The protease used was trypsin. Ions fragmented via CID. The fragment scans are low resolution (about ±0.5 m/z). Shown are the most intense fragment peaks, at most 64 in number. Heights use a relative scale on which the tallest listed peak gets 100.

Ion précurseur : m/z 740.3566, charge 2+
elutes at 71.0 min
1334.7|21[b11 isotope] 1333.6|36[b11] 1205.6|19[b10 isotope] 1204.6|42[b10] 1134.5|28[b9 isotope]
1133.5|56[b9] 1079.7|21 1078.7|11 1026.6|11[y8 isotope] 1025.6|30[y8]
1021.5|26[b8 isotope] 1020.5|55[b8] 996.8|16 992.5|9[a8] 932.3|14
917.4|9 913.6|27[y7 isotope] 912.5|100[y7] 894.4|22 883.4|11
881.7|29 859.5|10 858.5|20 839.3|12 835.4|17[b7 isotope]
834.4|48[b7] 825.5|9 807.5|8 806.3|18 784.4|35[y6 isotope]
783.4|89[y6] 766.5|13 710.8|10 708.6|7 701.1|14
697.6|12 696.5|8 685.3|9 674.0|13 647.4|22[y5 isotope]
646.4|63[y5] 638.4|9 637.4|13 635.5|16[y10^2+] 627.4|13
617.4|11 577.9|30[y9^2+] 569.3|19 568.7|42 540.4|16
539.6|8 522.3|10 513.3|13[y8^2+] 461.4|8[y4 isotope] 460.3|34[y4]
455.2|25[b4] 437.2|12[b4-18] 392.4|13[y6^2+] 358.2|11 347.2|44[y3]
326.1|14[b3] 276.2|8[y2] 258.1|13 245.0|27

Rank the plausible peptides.
(-17.03)-QVDELEHWIAEK (prob. 0.90)

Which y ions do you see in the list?
y2, y3, y4, y5, y6, y7, y8, y9 and y10.

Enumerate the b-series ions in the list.
b3, b4, b7, b8, b9, b10 and b11.

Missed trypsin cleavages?
Count: 0.